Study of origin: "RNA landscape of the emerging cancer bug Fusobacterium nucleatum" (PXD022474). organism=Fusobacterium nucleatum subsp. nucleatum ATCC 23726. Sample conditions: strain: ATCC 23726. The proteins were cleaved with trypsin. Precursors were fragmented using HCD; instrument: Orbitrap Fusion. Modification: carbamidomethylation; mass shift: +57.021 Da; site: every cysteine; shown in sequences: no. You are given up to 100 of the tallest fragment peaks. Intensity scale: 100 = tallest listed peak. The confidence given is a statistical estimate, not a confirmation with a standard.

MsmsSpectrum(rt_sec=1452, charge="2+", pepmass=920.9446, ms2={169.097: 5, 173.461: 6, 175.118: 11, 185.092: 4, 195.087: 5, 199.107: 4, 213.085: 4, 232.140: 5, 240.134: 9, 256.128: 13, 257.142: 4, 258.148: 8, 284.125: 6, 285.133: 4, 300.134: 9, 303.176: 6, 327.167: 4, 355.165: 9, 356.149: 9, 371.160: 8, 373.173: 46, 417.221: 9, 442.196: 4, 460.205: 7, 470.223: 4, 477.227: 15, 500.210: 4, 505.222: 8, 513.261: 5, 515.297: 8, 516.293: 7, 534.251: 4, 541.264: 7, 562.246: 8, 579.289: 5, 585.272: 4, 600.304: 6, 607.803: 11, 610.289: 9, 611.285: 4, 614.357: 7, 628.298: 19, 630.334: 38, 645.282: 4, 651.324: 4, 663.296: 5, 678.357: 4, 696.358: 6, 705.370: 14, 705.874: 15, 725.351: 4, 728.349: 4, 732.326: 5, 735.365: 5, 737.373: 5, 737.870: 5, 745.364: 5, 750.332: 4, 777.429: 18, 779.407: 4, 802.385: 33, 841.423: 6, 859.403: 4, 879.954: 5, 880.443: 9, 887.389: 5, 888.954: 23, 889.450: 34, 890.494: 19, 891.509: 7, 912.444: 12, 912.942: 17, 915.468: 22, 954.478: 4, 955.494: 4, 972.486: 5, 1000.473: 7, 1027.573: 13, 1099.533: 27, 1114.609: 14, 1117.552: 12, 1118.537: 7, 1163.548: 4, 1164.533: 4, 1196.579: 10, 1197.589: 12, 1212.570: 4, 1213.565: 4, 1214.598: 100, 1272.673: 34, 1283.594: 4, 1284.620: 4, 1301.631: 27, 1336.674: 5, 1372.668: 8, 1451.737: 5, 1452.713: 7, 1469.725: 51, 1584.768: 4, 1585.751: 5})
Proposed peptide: YGFHGTSHLYVSGIM[Oxidation]R
Assignment confidence: probable
Mods: oxidation on M15; Elemental formula: C83H121N23O23S; Monoisotopic mass: 1839.8726 Da; Precursor mass error: +1.1 ppm; Share of listed intensity explained: 33%; Cleavages seen: 10 of 15; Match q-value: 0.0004; From protein: Acetate kinase (ackA, Q8RED7); Location: 178-193; Taxon: Fusobacterium nucleatum; Order not fixed by the main ion series: Y1-F3, S12-M15
Peak identities: 1272.673 -> y12-CH4SO, 889.450 -> precursor-CH4SO^2 iso1, 802.385 -> y14-NH3^2, 888.954 -> precursor-CH4SO^2, 777.429 -> y7-CH4SO, 912.942 -> precursor-NH3^2 iso1, 705.874 -> y13-CH4SO^2 iso1, 477.227 -> a4, 1114.609 -> y10-CH4SO, 705.370 -> y13-CH4SO^2, 1027.573 -> y9-CH4SO, 912.444 -> precursor-NH3^2, 175.118 -> y1, 515.297 -> y5-CH4SO, 562.246 -> b5, 505.222 -> b4, 1000.473 -> b9, 841.423 -> y7, 1336.674 -> y12, 579.289 -> y5, 737.870 -> y13^2 iso1, 663.296 -> b6, 887.389 -> b8, 737.373 -> y13^2, 732.326 -> b7-H2O, 678.357 -> y6, 750.332 -> b7, 534.251 -> a5, 1163.548 -> b10, 645.282 -> b6-H2O